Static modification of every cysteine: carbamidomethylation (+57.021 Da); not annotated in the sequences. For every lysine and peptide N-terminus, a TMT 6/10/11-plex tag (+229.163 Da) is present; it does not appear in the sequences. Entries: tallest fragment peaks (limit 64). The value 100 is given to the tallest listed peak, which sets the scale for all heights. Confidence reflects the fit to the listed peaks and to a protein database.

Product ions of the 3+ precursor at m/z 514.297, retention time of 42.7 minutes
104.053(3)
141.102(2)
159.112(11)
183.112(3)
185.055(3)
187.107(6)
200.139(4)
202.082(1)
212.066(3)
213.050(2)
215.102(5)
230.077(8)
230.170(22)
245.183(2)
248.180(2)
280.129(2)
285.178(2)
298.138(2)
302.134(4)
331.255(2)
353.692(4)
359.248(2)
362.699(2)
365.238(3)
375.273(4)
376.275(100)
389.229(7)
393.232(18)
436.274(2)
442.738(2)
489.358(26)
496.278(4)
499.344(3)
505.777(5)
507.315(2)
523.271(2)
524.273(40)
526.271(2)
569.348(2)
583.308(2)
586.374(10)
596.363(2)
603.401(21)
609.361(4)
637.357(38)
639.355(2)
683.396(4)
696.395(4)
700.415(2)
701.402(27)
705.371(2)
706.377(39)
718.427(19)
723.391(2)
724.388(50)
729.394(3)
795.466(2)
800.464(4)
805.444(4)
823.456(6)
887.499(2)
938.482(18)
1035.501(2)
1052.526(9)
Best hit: YMLSVDNLK - 0.99
Modifications: only the fixed ones; Chemical formula: C64[13C]8H119N13[15N]2O19S; Explained intensity: 87%; Bonds covered: 8 of 8; From protein: Dynamin-1 (Dnm1, P39053); Protein's organism: Mus musculus; Order not fixed by the main ion series: none
Peak labels:
104.053: Imm-M
159.112: int. SV-CO
187.107: int. SV
202.082: int. DN-CO
215.102: int. VD
230.077: int. DN
230.170: whole tag
245.183: y2²⁺
302.134: int. SVD
359.248: y1-NH3
365.238: a1
376.275: y1
393.232: b1
489.358: y2
496.278: a2
524.273: b2
586.374: y3-NH3
603.401: y3
609.361: a3
637.357: b3
696.395: a4
700.415: y4-H2O
701.402: y4-NH3
706.377: b4-H2O
718.427: y4
724.388: b4
795.466: a5
800.464: y5-NH3
805.444: b5-H2O
823.456: b5
887.499: y6-NH3
938.482: b6
1035.501: b7-NH3
1052.526: b7

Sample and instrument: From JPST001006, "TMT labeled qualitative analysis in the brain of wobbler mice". In terms of species, the sample is from Mus musculus. Brain proteins digested, TMT-labelled, pooled, high-pH reversed-phase fractionated; LC-MS/MS on Q Exactive. Experimental condition: material: brain; tmt mix: wobbler and wild type; fraction: 5. Digestion enzyme: trypsin. Run on Q Exactive.